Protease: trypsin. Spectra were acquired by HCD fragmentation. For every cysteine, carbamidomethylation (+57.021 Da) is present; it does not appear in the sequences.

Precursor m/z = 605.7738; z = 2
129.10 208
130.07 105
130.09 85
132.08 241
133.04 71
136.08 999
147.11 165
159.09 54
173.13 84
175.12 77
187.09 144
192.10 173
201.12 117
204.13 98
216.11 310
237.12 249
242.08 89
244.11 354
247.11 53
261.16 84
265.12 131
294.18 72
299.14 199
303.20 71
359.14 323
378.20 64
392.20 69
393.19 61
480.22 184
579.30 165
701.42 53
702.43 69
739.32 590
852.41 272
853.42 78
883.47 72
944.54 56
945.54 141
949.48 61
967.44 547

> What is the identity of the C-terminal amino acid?
R = arginine.

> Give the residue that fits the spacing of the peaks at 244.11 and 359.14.
Taking the difference yields 115.03, in agreement with aspartate (D), residue mass 115.03.

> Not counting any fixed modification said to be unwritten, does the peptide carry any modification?
No modification to report.

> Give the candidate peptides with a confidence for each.
GWDICVSSMR
ID confidence: 0.99

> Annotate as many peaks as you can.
[(133.04, "C(cam) immonium"), (159.09, "W immonium"), (175.12, "y1"), (216.11, "a2"), (244.11, "b2"), (359.14, "b3"), (393.19, "y3"), (480.22, "y4"), (579.30, "y5"), (739.32, "y6"), (852.41, "y7"), (967.44, "y8")]